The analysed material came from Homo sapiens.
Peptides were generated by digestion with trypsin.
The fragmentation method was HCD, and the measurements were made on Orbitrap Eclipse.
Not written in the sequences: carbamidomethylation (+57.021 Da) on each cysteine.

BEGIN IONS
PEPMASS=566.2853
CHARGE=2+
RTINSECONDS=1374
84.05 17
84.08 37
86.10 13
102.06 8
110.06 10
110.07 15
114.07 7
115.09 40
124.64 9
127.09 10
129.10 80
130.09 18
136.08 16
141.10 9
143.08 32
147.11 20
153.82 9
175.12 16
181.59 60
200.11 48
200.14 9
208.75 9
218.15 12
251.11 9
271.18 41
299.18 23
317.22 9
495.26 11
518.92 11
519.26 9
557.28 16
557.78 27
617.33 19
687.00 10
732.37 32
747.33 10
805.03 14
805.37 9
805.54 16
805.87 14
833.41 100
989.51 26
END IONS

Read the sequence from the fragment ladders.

The 2+ precursor ion, m/z 566.2853, has neutral mass 1130.556 Da.

The y series goes from the C-terminus, and its starting value is water plus a proton (19.018):
y1 147.11: +128.09 = K
y2 218.15: +71.04 = A
y3 317.22: +99.07 = V
y(n) 617.33: +300.11 = a gap, perhaps H + Y, or N + W
y(n) 732.37: +115.04 = D
y(n) 833.41: +101.04 = T
y(n) 989.51: +156.10 = a gap, perhaps R, or G + V
Between the last y ion and the whole peptide (MH+): 142.05 = a gap, left open

b series, N-terminal end first, starting from the mass of a proton (1.007):
b2 143.08: +142.07 = possibly A + A
b3 200.11: +57.03 = G
b4 299.18: +99.07 = V

From these steps alone: <gap 142.07>GVTD<gap 300.11>VAK.

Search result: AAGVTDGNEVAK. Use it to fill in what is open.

AA weighs 142.074, for the gap of 142.07.
GNE weighs 300.107, for the gap of 300.11.
The peptide's calculated mass is 1130.557 Da.

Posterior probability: 99%
Assigned peaks:
imm E-H2O 84.05
imm K-NH3 84.08
imm E 102.06
a2 115.09
y1-H2O 129.10
y1-NH3 130.09
b2 143.08
y1 147.11
b3 200.11
y2 218.15
a4 271.18
b4 299.18
y3 317.22
y10^2 495.26
parent-H2O^2 557.28
parent-NH3^2 557.78
y6 617.33
y7 732.37
y8 833.41
y10 989.51